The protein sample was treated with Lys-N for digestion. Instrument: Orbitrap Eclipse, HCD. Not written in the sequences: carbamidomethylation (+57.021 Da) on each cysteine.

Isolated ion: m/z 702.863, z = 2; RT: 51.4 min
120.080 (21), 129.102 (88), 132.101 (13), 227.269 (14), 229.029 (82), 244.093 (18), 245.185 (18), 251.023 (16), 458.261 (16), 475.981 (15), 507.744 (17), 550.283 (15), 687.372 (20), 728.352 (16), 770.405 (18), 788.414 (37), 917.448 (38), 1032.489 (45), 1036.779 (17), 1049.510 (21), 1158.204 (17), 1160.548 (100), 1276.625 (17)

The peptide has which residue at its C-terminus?
Leucine or isoleucine (L/I).

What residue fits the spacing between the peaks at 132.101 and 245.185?
Delta = 113.084; match: leucine or isoleucine (L/I) (residue mass 113.084).

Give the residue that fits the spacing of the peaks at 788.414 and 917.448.
The gap is 129.034, which matches glutamate (E), residue mass 129.043.

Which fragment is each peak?
132.101	y1
245.185	y2
1276.625	y11
458.261	b4
687.372	b6
788.414	b7
917.448	b8
1032.489	b9
1160.548	b10
770.405	b7-H2O
507.744	b9-H2O++
244.093	int(DQ)

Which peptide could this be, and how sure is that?
#1 KETVQTTEDQIL 99%